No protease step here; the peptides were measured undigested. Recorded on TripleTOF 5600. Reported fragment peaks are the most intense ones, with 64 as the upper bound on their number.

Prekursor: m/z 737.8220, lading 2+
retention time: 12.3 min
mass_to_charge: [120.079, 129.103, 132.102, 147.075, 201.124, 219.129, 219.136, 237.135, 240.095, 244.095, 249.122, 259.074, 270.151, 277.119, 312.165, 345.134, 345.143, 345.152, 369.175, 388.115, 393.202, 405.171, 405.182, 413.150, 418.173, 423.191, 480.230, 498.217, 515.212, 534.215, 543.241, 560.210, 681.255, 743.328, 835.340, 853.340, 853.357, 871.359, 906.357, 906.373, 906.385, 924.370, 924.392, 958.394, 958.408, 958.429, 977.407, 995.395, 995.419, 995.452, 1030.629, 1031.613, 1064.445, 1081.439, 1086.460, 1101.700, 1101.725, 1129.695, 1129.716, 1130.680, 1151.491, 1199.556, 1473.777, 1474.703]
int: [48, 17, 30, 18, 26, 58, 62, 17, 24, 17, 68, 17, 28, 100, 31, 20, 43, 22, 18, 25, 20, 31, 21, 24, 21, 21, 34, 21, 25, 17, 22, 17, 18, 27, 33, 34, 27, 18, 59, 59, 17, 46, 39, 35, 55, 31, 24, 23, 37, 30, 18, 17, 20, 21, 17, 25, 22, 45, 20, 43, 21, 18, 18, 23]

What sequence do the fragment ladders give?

Precursor m/z 737.8220, charge 2+, neutral mass 1473.629 Da.

y ladder, read from the C-terminal end, beginning with water plus a proton (19.018):
y1 132.102: +113.084 = L/I
y2 219.136: +87.034 = S
y4 393.202: +174.066 = a gap that fits A + C, or S + S (order open)
y5 480.230: +87.028 = S
Taking the last y ion from MH+ leaves 994.41 = a gap that this step does not resolve

b ions in order from the N-terminus, measured from a proton (1.007):
b2 277.119: +276.112 = a gap that fits E + F (order open)
b3 405.182: +128.063 = Q
b4 534.215: +129.033 = E
b5 681.255: +147.040 = M(+15.99)
b7 853.340: +172.085 = a gap that fits A + T (order open)
b8 924.370: +71.030 = A
b9 995.419: +71.049 = A

Partial sequence: (276.112 Da)QEM(+15.99)(172.085 Da)AAS(174.066 Da)SL. Leu and Ile weigh the same, so both are written L.

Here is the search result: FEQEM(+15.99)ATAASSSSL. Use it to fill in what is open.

FE weighs 276.111, for the gap of 276.112.
AT weighs 172.085, for the gap of 172.085.
SS weighs 174.064, for the gap of 174.066.
The whole peptide comes to 1473.629 Da, against 1473.629 measured.

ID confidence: very strong, 99%
Ions assigned: [(132.102, "y1"), (219.136, "y2"), (393.202, "y4"), (480.230, "y5"), (277.119, "b2"), (405.182, "b3"), (534.215, "b4"), (681.255, "b5"), (853.340, "b7"), (924.370, "b8"), (995.419, "b9"), (201.124, "y2-H2O"), (835.340, "b7-H2O"), (906.373, "b8-H2O"), (977.407, "b9-H2O"), (1064.445, "b10-H2O"), (249.122, "a2"), (120.079, "Imm-F")]